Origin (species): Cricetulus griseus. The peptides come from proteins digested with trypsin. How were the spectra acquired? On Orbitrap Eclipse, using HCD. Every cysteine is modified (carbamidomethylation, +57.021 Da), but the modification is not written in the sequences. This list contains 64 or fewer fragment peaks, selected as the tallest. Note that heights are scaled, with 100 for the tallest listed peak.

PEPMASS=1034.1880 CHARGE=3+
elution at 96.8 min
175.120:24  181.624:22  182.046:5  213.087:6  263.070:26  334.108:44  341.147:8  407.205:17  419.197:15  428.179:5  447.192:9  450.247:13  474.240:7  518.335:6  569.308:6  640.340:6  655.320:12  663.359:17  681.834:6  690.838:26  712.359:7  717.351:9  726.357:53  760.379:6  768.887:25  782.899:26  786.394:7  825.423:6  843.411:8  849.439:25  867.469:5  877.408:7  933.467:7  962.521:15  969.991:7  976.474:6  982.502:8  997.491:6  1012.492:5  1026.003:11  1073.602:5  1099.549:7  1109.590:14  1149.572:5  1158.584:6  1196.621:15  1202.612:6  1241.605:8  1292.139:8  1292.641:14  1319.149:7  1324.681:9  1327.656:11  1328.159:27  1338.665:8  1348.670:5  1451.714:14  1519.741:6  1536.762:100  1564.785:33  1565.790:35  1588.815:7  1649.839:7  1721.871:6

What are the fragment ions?
y1	175.12
internal-PD	213.09
internal-PDQ	341.15
b3	407.21
internal-PDQS	428.18
y3	450.25
b15++	655.32
y5	663.36
b16-H2O++	681.83
b16++	690.84
b17-H2O++	717.35
b17++	726.36
y12-NH3++	760.38
y12++	768.89
b18++	782.90
b8	786.39
y13++	825.42
b9	843.41
y6	849.44
y7	962.52
b11	997.49
y8	1109.59
y22-NH3++	1149.57
y9	1196.62
y10	1324.68
y27-H2O++	1338.67
b17	1451.71
y12-NH3	1519.74
y12	1536.76
b18	1564.79
b18 iso1	1565.79
y13	1649.84

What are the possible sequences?
SYRPGPGAGPGPSAGAALPDQSFLWNVFQR 99%